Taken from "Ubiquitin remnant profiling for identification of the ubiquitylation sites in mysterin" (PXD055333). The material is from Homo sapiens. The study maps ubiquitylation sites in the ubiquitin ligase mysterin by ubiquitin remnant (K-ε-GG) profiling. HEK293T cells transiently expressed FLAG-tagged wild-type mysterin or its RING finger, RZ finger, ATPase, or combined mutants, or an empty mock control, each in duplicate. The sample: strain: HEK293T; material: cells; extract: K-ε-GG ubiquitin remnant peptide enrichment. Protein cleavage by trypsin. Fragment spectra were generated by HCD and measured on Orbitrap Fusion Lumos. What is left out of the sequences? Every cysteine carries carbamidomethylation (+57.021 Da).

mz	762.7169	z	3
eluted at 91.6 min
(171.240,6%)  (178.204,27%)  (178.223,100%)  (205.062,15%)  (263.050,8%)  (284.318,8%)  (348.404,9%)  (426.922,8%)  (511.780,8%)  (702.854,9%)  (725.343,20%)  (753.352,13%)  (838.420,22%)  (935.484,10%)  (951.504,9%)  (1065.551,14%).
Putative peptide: M(+15.99)GTLFGELNK(+114.04)NLINMGFTR (highly likely)
Mods: oxidation on M1 and a diglycine remnant of ubiquitin on K10
Elemental formula: C99H160N28O30S2
Calculated monoisotopic mass: 2285.1297 Da
Precursor error: -0.3 ppm
Intensity explained: 31%
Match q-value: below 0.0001
Precursor neutral mass: 2285.129 Da
What each peak is: y6 at 725.343, y7 at 838.420, y8 at 951.504, y9 at 1065.551, b2 at 205.062, y11-NH3^2 at 702.854